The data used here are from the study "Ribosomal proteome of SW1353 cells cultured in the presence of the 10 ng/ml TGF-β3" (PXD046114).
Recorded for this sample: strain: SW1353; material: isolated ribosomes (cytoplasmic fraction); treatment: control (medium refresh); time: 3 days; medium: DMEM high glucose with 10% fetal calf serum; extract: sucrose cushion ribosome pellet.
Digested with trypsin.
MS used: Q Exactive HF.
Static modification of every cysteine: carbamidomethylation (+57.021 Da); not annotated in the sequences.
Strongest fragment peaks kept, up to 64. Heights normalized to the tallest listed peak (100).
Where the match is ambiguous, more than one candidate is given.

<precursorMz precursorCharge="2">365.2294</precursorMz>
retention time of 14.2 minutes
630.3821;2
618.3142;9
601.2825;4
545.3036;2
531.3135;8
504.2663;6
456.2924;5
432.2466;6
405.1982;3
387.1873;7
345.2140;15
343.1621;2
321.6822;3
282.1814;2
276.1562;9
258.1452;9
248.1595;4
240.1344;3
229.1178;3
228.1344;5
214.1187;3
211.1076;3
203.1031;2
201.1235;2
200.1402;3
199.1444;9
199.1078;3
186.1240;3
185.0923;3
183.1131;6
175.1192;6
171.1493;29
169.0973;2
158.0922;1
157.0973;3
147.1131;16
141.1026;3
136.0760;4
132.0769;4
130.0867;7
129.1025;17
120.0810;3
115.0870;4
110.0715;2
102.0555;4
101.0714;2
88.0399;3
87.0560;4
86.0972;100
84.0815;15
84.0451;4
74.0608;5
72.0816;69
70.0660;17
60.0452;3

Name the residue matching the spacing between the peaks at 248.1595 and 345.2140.
The gap amounts to 97.0545; the matching residue is proline (P) at residue mass 97.0528.

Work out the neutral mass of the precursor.
Subtract 1.00728 from the m/z and multiply the result by 2: 728.444 Da.

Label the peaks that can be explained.
147.1131 (y1) | 248.1595 (y2) | 345.2140 (y3) | 432.2466 (y4) | 531.3135 (y5) | 630.3821 (y6) | 199.1444 (b2) | 129.1025 (y1-H2O) | 130.0867 (y1-NH3) | 171.1493 (a2) | 60.0452 (Imm-S) | 70.0660 (Imm-P) | 72.0816 (Imm-V) | 74.0608 (Imm-T) | 84.0815 (Imm-K-NH3)

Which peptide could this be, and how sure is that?
VVVSPTK (0.99)